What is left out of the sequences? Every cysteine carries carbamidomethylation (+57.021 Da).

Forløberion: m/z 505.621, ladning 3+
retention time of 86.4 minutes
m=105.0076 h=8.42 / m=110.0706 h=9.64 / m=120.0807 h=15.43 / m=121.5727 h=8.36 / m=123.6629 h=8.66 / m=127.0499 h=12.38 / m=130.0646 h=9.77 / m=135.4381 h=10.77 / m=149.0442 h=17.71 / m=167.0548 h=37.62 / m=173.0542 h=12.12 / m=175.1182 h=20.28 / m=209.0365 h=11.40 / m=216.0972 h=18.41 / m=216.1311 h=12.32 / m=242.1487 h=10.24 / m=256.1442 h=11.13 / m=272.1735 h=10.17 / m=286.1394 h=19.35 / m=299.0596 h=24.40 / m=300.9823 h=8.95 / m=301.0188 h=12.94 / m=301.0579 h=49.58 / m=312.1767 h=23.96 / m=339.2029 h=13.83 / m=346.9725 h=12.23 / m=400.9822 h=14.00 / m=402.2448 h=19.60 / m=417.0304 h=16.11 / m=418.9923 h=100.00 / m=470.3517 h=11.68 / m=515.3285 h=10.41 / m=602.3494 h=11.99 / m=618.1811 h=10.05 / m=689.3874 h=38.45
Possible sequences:
- GDLVSGAILSSIVQR 90%
PTMs: none
Formula: C65H115N19O22
Theoretical neutral mass: 1513.8464 Da
Intensity explained: 19%
Bond coverage: 6 of 14
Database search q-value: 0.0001
Source protein: Putative ATPase, AAA family (NITMOv2_0800, A0A0K2G8G9)
Location: 490-504
Species: Nitrospira moscoviensis
Order not fixed by the main ion series: G1-D2, V4-L9, V13-Q14
Matched peaks: 175.12 is y1, 402.24 is y3, 515.33 is y4, 689.39 is y6, 173.05 is b2, 286.14 is b3

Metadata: The origin of the sample is Nitrospira moscoviensis. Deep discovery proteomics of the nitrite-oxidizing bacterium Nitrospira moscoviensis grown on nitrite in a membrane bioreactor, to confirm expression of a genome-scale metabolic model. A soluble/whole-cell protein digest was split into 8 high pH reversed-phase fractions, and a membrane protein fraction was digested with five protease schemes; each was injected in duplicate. The sample: run type: fraction series; strain: M-1; genome: NZ_CP011801.1; material: cells; medium: NOB mineral salts medium with nitrite; setting: membrane bioreactor, steady state; extract: soluble protein fraction, high pH reversed-phase fractionated; fraction: high pH fraction 7. Protease: trypsin. The instrument used was Q Exactive.